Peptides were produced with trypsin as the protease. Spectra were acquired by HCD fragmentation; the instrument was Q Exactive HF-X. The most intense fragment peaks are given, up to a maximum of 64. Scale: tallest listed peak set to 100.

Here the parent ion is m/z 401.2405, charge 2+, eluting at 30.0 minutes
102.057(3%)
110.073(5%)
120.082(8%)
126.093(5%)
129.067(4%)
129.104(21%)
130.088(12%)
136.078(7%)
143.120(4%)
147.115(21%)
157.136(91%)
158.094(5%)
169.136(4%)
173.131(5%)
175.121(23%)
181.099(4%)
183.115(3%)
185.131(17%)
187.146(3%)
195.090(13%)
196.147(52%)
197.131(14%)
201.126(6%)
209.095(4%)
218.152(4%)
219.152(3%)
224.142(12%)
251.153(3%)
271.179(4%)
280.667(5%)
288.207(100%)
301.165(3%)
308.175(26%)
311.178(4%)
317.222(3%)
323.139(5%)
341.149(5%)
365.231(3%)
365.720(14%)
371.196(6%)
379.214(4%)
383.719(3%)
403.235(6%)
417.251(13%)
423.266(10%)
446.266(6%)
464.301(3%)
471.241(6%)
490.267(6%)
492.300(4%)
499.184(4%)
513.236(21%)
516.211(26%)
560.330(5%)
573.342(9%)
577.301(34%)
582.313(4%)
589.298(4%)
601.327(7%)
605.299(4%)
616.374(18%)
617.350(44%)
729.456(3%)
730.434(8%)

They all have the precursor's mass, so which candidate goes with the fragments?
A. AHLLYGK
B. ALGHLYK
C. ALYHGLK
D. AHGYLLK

Selected: B, ALGHLYK.

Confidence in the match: 0.99
Fragment ions: 147.115: y1 | 423.266: y3 | 560.330: y4 | 280.667: y4++ | 617.350: y5 | 730.434: y6 | 365.720: y6++ | 185.131: b2 | 379.214: b4 | 492.300: b5 | 129.104: y1-H2O | 130.088: y1-NH3 | 224.142: b3-H2O | 157.136: a2 | 464.301: a5 | 308.175: int(LGH) | 471.241: int(GHLY) | 110.073: imm(H) | 136.078: imm(Y)